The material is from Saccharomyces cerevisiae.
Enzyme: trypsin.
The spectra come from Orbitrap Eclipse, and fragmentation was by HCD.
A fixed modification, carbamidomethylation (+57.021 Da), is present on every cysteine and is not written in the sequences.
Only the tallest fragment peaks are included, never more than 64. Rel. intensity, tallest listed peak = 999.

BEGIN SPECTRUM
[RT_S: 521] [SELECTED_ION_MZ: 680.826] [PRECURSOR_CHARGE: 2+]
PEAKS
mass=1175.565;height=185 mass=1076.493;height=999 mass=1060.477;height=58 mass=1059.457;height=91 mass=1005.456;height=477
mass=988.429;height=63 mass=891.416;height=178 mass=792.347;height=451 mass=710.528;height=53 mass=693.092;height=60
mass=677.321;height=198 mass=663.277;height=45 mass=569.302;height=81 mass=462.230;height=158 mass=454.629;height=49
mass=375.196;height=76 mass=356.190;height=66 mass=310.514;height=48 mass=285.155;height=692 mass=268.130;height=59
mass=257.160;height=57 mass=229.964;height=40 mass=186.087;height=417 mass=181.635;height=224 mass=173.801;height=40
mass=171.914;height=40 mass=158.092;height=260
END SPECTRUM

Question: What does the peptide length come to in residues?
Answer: 13 residues in total.

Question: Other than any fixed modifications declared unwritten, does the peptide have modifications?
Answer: None.

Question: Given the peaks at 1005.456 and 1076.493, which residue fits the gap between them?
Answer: The gap amounts to 71.037; the matching residue is alanine (A) at residue mass 71.037.

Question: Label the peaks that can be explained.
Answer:
mz,ion
375.196,y3 +NNK
462.230,y4 +S
677.321,y6 +SQ
792.347,y7 +D
891.416,y8 +V
1005.456,y9 +N
1076.493,y10 +A
1175.565,y11 +V
186.087,b2 +NA
285.155,b3 +V
356.190,b4 +A
569.302,b6 +NV
988.429,y9-NH3
1059.457,y10-NH3
268.130,b3-NH3
158.092,a2
257.160,a3

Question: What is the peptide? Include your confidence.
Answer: {"NAVANVDSQSNNK": "almost certain"}

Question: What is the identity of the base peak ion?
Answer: The m/z 1076.493 peak is y10, meaning the last 10 residues (ANVDSQSNNK), charge 1+.

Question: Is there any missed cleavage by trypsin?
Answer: None.

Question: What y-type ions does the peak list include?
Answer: y3, y4, y6, y7, y8, y9, y10 and y11.

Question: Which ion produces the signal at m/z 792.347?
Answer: Assignment for m/z 792.347: y7, i.e. the last 7 residues (DSQSNNK), charge 1+.